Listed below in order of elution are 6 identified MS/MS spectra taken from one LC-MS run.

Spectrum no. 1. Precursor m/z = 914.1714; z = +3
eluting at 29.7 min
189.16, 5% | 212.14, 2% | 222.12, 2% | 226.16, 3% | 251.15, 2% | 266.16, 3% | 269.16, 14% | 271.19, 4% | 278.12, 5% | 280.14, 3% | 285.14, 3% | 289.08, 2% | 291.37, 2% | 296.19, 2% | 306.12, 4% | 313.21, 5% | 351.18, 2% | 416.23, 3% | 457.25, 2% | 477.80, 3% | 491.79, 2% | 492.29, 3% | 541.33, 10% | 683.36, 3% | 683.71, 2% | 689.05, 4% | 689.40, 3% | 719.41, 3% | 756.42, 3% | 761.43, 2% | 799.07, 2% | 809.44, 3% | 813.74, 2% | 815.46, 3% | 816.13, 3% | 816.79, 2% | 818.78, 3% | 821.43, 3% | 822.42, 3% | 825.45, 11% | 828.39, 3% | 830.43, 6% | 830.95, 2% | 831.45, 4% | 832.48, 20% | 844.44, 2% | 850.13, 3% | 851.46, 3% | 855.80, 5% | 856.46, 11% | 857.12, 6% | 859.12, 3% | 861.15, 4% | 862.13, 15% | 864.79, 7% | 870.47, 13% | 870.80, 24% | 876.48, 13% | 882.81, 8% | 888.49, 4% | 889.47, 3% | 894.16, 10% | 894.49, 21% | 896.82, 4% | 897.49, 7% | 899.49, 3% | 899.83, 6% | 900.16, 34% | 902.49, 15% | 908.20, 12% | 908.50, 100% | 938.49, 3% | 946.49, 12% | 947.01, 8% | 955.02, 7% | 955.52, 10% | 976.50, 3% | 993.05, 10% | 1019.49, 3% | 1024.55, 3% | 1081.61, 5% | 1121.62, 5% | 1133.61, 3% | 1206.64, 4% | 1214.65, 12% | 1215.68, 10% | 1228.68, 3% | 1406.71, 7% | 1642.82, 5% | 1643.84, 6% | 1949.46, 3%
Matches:
1. RRGEKELLVPRSSTSPDRIFFHL - 90%
PTMs: none
Molecular formula: C122H198N38O34
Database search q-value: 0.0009
Protein's organism: Homo sapiens
Stretches of unproven order: G3-E4, K5-E6, P10-R11, S12-P16, R18-F20, H22-L23
Ions assigned:
y2-H2O	251.15
y2	269.16
b2-NH3	296.19
b2	313.21
y3	416.23
b8++	491.79
b9++	541.33
b6	756.42
y6-NH3	815.46
y14-H2O++	821.43
y14++	830.43
y6	832.48
y22+++	862.13
b16-H2O++	888.49
b16++	897.49
prec-NH3+++	908.50
b17-NH3++	946.49
b17++	955.02
b17++ M+1	955.52
y17++	993.05
b18-NH3++	1024.55
y19++	1121.62
y21++	1214.65
y12	1406.71
y14-NH3	1642.82

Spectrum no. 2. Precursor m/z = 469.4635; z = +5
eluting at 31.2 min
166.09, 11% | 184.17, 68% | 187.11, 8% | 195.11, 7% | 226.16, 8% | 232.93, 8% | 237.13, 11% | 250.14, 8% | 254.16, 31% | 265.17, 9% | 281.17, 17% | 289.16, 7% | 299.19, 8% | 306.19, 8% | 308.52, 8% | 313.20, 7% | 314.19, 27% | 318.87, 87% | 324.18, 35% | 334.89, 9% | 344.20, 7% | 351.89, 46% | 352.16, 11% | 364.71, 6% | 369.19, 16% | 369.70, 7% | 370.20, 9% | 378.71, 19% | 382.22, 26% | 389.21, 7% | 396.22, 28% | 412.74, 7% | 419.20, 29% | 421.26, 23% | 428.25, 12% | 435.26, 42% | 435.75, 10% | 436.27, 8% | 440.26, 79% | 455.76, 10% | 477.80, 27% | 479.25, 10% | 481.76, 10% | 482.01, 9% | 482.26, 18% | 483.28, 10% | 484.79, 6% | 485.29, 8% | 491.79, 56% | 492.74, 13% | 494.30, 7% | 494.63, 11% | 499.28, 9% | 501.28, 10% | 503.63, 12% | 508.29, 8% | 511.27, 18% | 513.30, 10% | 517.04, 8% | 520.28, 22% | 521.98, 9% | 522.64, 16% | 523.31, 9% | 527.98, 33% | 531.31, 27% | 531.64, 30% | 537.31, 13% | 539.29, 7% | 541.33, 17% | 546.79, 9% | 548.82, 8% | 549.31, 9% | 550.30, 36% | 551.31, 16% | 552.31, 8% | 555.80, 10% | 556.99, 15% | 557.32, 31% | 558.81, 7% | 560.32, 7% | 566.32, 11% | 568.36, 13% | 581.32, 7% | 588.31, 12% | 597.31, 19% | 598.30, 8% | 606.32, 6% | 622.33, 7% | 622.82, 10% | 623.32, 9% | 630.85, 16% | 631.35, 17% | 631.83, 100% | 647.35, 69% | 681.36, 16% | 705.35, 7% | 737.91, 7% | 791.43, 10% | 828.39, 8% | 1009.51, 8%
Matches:
1. RRGEKELLVPRSSTSPDRIF - 99%
PTMs: none
Molecular formula: C101H171N33O31
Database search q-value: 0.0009
Protein's organism: Homo sapiens
Stretches of unproven order: R1-E4, P10-R11, D17-I19
Ions assigned:
y1	166.09
b4++	250.14
b5++	314.19
y5++	324.18
int. PDR	369.19
b6-H2O++	369.70
b6-NH3++	370.20
b6++	378.71
int. VPRS	440.26
b8-NH3++	483.28
b8++	491.79
b4	499.28
b13+++	503.63
b14+++	537.31
b9++	541.33
y4	550.30
b15+++	566.32
y11-H2O++	622.82
y11-NH3++	623.32
y11++	631.83
y5	647.35
y12++	681.36
y13++	737.91
y9	1009.51

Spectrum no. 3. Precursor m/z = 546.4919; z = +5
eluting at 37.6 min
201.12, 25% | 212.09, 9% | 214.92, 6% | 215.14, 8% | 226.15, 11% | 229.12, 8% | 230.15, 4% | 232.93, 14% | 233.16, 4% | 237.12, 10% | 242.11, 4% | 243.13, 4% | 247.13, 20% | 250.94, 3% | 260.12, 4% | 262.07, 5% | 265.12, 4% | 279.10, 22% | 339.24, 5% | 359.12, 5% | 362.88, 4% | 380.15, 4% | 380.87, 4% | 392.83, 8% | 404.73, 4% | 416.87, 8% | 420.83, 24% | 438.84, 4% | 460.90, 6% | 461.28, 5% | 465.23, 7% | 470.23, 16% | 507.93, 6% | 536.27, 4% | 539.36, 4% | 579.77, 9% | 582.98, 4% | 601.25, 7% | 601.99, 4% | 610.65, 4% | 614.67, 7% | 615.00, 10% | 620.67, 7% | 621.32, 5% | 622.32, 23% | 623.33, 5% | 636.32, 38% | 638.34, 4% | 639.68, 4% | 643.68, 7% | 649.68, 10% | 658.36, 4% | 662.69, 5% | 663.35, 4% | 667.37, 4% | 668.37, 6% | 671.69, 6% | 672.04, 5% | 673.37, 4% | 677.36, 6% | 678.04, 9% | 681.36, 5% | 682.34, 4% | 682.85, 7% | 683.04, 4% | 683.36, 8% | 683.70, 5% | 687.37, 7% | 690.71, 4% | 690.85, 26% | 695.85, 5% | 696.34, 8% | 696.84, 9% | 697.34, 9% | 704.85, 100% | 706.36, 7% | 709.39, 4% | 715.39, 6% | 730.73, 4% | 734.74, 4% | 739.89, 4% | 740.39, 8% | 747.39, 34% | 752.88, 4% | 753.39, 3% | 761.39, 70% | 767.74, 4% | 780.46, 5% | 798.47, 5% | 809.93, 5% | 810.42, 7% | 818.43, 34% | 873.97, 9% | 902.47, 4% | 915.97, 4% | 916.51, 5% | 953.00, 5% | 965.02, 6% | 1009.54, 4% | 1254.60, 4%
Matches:
1. LENEDRRSASLHLPKLSITGTYDL - 99%
PTMs: none
Molecular formula: C118H194N34O40
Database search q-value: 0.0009
Protein's organism: Homo sapiens
Stretches of unproven order: L1-E2, N3-D5, R6-A9, T19-Y22, D23-L24
Ions assigned:
a2	215.14
y2-H2O	229.12
int. TGT-H2O	242.11
b2	243.13
y2	247.13
int. TGT	260.12
int. LPK	339.24
int. NED	359.12
int. TYD	380.15
b12+++	470.23
b13+++	507.93
b9++	536.27
int. PKLSI	539.36
b10++	579.77
b15+++	582.98
b5	601.25
b16+++	620.67
b11++	636.32
b17+++	649.68
b18+++	687.37
b12-H2O++	695.85
b12-NH3++	696.34
b12-NH3++ M+1	696.84
b12-NH3++ M+2	697.34
b12++	704.85
b13-NH3++	752.88
b13++	761.39
b14++	809.93
b15++	873.97
b17-H2O++	965.02
b11-NH3	1254.60

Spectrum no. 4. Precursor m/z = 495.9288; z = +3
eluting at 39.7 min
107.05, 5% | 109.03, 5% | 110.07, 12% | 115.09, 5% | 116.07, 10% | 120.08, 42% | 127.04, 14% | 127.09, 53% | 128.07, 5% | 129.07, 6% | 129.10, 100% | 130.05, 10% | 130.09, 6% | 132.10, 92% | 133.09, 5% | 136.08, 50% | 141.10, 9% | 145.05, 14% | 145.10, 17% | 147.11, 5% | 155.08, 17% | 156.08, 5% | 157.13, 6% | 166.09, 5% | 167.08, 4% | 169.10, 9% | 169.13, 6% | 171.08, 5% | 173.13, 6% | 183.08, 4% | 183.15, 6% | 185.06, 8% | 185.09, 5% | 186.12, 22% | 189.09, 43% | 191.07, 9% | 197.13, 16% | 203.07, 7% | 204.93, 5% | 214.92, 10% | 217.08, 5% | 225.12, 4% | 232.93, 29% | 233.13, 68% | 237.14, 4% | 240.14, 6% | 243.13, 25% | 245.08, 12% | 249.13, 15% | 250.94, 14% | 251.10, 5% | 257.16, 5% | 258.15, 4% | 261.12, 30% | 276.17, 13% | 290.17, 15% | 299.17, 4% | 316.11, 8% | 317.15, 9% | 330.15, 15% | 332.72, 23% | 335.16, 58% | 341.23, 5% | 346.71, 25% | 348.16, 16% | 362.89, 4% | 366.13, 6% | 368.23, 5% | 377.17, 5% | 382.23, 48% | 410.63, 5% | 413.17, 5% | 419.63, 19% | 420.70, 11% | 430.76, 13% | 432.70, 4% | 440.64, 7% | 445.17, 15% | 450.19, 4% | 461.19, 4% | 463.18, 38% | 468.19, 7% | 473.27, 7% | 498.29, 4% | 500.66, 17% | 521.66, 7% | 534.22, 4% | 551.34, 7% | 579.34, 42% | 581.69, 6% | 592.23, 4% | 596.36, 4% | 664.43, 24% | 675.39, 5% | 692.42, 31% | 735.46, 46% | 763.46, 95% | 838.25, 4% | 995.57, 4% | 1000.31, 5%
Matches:
1. ALRTHLAPYSDEL - 99%
PTMs: none
Molecular formula: C66H104N18O21
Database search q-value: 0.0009
Protein's organism: Homo sapiens
Stretches of unproven order: A1-R3, T4-H5, Y9-E12
Ions assigned:
Imm-H	110.07
y1	132.10
Imm-Y	136.08
a2	157.13
y2-H2O	243.13
b5++	290.17
int. PYS-H2O	330.15
b3	341.23
b6++	346.71
int. PYS	348.16
int. YSD	366.13
b7++	382.23
b8++	430.76
int. PYSD	463.18
a5	551.34
b5	579.34
int. PYSDE	592.23
a6	664.43
b6-NH3	675.39
b6	692.42
a7	735.46
b7	763.46

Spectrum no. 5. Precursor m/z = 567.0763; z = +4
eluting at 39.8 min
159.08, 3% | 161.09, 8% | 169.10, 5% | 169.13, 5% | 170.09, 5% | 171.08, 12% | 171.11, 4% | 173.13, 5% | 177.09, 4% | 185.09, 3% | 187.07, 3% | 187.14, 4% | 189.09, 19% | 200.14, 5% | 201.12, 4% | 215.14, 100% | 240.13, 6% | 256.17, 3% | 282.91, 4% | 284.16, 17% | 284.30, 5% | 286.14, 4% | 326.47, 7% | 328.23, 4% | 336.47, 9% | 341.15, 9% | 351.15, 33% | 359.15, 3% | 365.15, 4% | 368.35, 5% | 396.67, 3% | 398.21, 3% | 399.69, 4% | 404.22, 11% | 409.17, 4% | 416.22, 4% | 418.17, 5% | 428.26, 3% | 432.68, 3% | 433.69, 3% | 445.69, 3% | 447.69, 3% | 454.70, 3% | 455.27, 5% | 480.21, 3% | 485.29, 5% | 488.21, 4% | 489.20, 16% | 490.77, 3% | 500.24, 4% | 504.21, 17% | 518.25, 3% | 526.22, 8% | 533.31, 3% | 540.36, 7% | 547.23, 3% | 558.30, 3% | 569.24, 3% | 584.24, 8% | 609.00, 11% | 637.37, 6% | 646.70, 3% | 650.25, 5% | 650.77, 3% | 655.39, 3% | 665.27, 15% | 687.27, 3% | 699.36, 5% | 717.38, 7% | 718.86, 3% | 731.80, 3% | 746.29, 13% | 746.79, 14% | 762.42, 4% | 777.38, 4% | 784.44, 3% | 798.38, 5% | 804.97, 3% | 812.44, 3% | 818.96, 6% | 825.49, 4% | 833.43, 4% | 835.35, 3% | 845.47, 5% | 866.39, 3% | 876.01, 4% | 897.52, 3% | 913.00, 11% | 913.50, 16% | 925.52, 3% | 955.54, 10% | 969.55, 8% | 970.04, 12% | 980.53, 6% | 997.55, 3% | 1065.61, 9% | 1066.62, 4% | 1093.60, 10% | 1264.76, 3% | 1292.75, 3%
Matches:
1. STLSEKAKPALEDLRQGLLPV - 90%
PTMs: none
Molecular formula: C100H173N27O32
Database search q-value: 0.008
Protein's organism: Homo sapiens
Stretches of unproven order: S1-T2, L3-E5, K6-A7, P9-G17, P20-V21
Ions assigned:
a2	161.09
b2-H2O	171.08
b2	189.09
y2	215.14
b3-H2O	284.16
int. KAK	328.23
int. SEKA	416.22
int. LRQG	455.27
b5	518.25
b17+++	609.00
b18+++	646.70
b7	717.38
b8	845.47
b17++	913.00
b17++ M+1	913.50
b18++	969.55
b20-H2O++	1065.61

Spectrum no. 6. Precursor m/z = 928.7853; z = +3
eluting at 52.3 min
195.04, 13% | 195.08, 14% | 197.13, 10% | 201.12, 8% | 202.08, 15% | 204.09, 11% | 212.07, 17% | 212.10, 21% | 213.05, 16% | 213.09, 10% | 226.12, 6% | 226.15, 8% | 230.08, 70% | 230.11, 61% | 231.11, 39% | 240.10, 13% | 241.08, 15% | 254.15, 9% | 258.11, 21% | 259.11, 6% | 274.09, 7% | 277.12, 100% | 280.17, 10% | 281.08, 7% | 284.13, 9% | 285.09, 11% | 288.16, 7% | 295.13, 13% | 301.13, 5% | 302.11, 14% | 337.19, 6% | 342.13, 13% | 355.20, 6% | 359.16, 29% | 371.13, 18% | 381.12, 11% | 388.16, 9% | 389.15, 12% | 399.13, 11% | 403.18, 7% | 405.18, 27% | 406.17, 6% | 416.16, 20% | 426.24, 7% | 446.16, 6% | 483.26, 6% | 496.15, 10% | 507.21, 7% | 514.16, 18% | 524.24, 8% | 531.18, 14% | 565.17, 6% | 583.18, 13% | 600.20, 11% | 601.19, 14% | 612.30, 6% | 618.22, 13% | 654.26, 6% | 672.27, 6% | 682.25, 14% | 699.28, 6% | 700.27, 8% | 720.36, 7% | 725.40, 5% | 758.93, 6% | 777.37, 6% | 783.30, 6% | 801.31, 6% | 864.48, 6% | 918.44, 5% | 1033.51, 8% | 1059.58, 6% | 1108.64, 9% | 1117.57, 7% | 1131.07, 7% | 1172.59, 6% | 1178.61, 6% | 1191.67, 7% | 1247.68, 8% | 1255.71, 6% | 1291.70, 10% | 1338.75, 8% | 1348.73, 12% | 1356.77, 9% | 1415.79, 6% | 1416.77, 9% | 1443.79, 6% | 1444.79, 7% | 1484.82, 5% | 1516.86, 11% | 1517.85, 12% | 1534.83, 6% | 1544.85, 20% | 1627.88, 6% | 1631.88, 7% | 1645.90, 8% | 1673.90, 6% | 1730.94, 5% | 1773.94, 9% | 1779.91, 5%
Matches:
1. DNWDSVTSTFSKLREQLGPVTQEF - 90%
PTMs: none
Molecular formula: C123H186N32O42
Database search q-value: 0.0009
Protein's organism: Homo sapiens
Stretches of unproven order: D1-N2, V6-F10, K12-L17, P19-V20, T21-Q22, E23-F24
Ions assigned:
a2	202.08
b2-H2O	212.07
b2-NH3	213.05
b2	230.08
int. GPV	254.15
y2-H2O	277.12
int. SVT	288.16
y2	295.13
int. GPVT	355.20
int. TQE	359.16
int. WDS-H2O	371.13
a3	388.16
int. WDS	389.15
b3-NH3	399.13
int. DSVT	403.18
y3-H2O	405.18
b3	416.16
int. PVTQ	426.24
y4-NH3	507.21
b4-NH3	514.16
y4	524.24
b4	531.18
b5-H2O	600.20
b5-NH3	601.19
b5	618.22
b6-H2O	699.28
b6-NH3	700.27
y6	720.36
y7	777.37
b7-NH3	801.31
b20++	1131.07
b21-H2O++	1172.59
y13	1544.85
y14	1631.88

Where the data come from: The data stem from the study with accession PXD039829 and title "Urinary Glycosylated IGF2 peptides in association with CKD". Organism of origin: Homo sapiens. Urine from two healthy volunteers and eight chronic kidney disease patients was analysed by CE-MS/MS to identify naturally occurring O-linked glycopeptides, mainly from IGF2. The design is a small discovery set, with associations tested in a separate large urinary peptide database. Sample conditions: material: urine; method: CE-MS/MS, Orbitrap Velos, positive mode, HCD. Note that the peptides were measured with no protease digestion.